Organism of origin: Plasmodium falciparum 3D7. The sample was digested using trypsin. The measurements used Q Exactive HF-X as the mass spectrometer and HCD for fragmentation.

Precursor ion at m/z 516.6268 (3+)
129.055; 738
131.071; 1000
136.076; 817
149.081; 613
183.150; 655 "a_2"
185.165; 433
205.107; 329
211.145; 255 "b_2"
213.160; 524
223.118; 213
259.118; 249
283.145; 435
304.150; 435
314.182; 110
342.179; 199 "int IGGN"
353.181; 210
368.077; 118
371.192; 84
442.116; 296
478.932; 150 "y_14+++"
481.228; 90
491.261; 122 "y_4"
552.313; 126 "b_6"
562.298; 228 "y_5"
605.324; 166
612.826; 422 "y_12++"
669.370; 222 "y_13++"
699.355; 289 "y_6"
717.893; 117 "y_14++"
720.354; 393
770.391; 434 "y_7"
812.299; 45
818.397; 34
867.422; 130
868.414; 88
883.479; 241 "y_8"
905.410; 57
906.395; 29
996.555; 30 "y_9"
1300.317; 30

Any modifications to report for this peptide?
No modifications to list.

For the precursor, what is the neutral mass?
Take the m/z, subtract 1.00728, multiply what remains by 3, and you get 1546.859 Da.

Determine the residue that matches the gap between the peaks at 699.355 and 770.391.
It works out to 71.036, which fits alanine (A) (residue mass 71.037).

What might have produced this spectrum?
IPIGGNIIAHASQTR
Confidence in the match: near certain, 99%